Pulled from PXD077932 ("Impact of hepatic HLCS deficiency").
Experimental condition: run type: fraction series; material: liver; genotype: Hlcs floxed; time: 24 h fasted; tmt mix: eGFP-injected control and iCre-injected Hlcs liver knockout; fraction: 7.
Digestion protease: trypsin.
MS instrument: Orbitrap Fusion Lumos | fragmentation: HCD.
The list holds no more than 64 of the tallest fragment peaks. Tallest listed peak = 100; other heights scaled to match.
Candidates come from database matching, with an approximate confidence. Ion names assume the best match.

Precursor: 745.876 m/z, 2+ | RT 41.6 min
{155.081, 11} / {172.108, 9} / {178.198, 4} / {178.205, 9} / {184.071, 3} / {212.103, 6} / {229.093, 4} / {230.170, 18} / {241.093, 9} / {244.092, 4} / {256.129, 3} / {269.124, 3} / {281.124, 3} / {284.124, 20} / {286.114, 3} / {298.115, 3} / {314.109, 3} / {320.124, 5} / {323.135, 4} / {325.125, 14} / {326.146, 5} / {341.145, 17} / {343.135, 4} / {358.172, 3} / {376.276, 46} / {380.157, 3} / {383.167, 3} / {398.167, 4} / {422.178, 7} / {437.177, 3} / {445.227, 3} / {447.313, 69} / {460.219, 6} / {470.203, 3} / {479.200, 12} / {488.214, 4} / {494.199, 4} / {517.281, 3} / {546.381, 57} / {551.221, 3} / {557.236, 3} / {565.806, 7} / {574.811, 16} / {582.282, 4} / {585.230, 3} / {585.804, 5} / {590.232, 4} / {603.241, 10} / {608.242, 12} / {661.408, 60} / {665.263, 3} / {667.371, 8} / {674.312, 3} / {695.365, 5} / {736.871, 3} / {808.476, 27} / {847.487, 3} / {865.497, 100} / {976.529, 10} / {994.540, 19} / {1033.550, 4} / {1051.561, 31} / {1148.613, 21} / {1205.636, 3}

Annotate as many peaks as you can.
376.28: y1
447.31: y2
546.38: y3
661.41: y4
808.48: y5
865.50: y6
994.54: y7
1051.56: y8
1148.61: y9
574.81: y9^2
1205.64: y10
229.09: b4
286.11: b5
343.14: b6
847.49: y6-H2O
976.53: y7-H2O
1033.55: y8-H2O
517.28: y8-H2O^2
565.81: y9-H2O^2
325.13: b6-H2O
422.18: b7-H2O
479.20: b8-H2O
608.24: b9-H2O
665.26: b10-H2O
736.87: p-H2O^2
155.08: int. GP
212.10: int. GGP
244.09: int. GEG
269.12: int. GGGP
284.12: int. PGE
320.12: int. GFD
341.15: int. GPGE
488.21: int. PGEGF
603.24: int. PGEGFD
230.17: cleaved tag

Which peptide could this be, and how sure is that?
GGGGGGPGEGFDVAK(tmt)
Probability: 0.99

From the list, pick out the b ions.
b4, b5 and b6.

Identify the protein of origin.
Developmentally-regulated GTP-binding protein 1 (Drg1, P32233), residues 47 to 61.

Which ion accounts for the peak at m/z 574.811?
What appears at m/z 574.811 is y9^2, namely the last 9 residues (PGEGFDVAK), charge 2+.